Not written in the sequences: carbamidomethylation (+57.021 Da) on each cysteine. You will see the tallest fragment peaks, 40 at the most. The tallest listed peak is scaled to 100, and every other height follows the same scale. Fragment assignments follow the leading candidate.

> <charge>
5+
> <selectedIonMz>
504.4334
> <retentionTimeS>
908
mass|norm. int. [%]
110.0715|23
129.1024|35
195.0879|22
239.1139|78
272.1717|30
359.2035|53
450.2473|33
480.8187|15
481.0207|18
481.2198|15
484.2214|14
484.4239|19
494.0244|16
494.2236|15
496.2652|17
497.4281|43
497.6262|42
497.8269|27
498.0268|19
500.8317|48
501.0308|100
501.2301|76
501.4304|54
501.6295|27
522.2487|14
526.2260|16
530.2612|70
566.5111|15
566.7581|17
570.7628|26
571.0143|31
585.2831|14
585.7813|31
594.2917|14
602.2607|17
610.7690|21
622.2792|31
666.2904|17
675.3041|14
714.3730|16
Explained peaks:
ion	m/z
Imm-H	110.07
b2	239.11
y2	272.17
y3	359.20
y8^2+	450.25
y20^5+	484.22
y20^5+ isotope	484.42
y4	496.27
precursor-H2O^5+	500.83
precursor-NH3^5+	501.03
precursor-NH3^5+ isotope	501.23
precursor-NH3^5+ 2nd isotope	501.43
precursor-NH3^5+ 3rd isotope	501.63
b9^2+	522.25
b5	526.23
y9^2+	530.26
y10-H2O^2+	585.28
y10-NH3^2+	585.78
y10^2+	594.29
b10^2+	602.26
y15^3+	622.28
b11^2+	666.29
y6	714.37
Top hit: THTGEKPYECQQCGKAFHSPR
Conf.: 0.99
Mods: only the fixed ones | Calculated monoisotopic mass: 2517.1278 Da | Explained intensity: 68% | Backbone bonds with an ion: 13 of 20 | Observed mass: 2517.131 Da | Order not shown by the fragments: T3-E5, P7-E9, G14-K15, A16-F17, P20-R21

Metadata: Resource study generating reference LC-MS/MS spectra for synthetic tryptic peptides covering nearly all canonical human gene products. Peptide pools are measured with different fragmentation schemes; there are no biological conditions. Recorded for this sample: run type: standard. Peptides were fragmented with HCD. The peptides are synthetic standards.